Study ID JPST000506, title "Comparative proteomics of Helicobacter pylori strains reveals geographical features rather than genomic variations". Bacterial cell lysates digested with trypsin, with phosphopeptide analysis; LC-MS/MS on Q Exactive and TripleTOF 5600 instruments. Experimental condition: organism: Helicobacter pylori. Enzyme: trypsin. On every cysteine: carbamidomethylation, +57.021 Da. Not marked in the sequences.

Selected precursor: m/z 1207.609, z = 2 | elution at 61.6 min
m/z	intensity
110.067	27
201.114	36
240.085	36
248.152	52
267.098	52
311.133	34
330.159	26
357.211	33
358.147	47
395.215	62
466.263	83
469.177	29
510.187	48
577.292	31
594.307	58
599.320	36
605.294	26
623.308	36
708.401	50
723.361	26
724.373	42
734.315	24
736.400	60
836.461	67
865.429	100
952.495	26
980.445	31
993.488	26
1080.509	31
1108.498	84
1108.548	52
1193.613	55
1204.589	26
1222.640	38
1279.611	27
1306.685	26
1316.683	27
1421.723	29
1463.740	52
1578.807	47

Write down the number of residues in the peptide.
21 residues long.

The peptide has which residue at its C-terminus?
K, lysine.

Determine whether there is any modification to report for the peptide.
Negative.

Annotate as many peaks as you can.
466.263,y4
723.361,y6
836.461,y7
1080.509,y9
1193.613,y10
1306.685,y11
1421.723,y12
357.211,b4
736.400,b7
865.429,b8
993.488,b9
1108.548,b10
1463.740,b13
577.292,y5-NH3
1204.589,b11-NH3
1316.683,b12-H2O
708.401,a7

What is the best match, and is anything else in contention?
LSVGIEHEQDLLEDLEQAFTK
Match probability: 0.99